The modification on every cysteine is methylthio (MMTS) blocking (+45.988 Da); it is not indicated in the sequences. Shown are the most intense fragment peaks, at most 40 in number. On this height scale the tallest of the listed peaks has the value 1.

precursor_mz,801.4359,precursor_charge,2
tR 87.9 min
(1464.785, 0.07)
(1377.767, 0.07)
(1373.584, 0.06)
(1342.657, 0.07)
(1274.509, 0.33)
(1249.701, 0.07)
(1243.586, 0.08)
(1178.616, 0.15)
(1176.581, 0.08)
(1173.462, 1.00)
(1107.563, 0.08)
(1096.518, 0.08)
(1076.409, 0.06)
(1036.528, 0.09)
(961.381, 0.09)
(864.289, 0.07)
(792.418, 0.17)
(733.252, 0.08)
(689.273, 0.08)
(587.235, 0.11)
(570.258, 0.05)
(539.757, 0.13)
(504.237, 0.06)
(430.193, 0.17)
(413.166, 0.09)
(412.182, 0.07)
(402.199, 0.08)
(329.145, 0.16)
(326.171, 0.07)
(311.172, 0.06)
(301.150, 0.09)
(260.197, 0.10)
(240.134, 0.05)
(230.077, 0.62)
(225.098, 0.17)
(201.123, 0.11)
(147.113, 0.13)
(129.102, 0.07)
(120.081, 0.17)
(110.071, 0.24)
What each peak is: 147.113 -> y1 +K | 260.197 -> y2 +L | 1249.701 -> y11 | 1464.785 -> y13 +SQ | 225.098 -> b2 +HS | 1096.518 -> b10 | 1243.586 -> b11 +F | 1342.657 -> b12 +V | 129.102 -> y1-H2O | 504.237 -> b9-H2O 2+ | 539.757 -> b10-H2O 2+ | 792.418 -> prec-H2O 2+ | 110.071 -> immonium H | 120.081 -> immonium F
Best candidate: HSQGNTWLTAFVLK
How sure: 0.90
Molecular formula: C74H112N20O20; Calculated mass: 1600.8362 Da; Explained intensity: 29%; Backbone bonds with an ion: 7 of 13; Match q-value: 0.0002; Observed mass: 1600.857 Da; Residues whose order the peaks leave open: G4-A10

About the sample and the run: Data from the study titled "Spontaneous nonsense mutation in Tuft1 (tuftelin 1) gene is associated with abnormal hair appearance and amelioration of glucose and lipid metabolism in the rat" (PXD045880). The sample material stems from Rattus norvegicus. Experimental condition: strain: BXH6 recombinant inbred; material: liver; genotype: Tuft1 nonsense mutant. enzyme=trypsin. Run on Orbitrap Exploris 480, fragmented with HCD.